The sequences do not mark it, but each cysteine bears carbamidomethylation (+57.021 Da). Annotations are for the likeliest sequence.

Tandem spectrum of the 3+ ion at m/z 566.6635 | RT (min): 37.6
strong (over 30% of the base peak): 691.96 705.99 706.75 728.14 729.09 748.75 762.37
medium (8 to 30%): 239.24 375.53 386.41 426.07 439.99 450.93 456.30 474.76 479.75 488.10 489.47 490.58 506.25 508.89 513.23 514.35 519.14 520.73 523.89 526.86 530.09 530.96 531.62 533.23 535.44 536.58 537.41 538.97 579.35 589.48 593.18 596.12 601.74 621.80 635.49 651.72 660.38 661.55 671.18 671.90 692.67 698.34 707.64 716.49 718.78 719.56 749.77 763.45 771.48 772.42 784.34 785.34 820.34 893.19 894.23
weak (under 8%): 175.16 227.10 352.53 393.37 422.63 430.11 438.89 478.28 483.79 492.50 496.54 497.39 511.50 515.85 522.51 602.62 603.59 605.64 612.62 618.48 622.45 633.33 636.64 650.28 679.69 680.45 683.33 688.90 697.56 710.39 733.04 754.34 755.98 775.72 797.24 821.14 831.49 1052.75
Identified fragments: 175.16 -> y1 +R, 456.30 -> y4 +PAL, 513.23 -> y5 +G, 660.38 -> y6 +F, 820.34 -> y7 +C, 523.89 -> y9++ +PE, 601.74 -> y10++ +R, 227.10 -> b2 +LL, 496.54 -> b4 +IR, 375.53 -> b6++ +RP, 439.99 -> b7++ +E, 621.80 -> b10++ +CFG, 705.99 -> b12++ +PA, 762.37 -> b13++ +L, 478.28 -> b4-H2O, 635.49 -> b5-NH3, 661.55 -> y6 isotope, 821.14 -> y7 isotope
Assignment: LLIRRPECFGPALR
Probability: 0.99
Lower-ranked matches: nothing close
Modifications: only the fixed ones; Theoretical neutral mass: 1696.9559 Da; Explained intensity: 21%; Bonds covered: 10 of 13; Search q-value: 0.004; Measured neutral mass: 1696.969 Da; Order not shown by the fragments: I3-R4, P11-A12

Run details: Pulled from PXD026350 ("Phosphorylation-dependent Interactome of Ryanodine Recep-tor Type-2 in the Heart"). The sample was taken from Mus musculus. Conditions of this sample: material: heart ventricle lysate. Digest: trypsin. Fragmentation by CID; spectra measured on LTQ Orbitrap Discovery. Expect fragment mass errors of up to 0.5 m/z.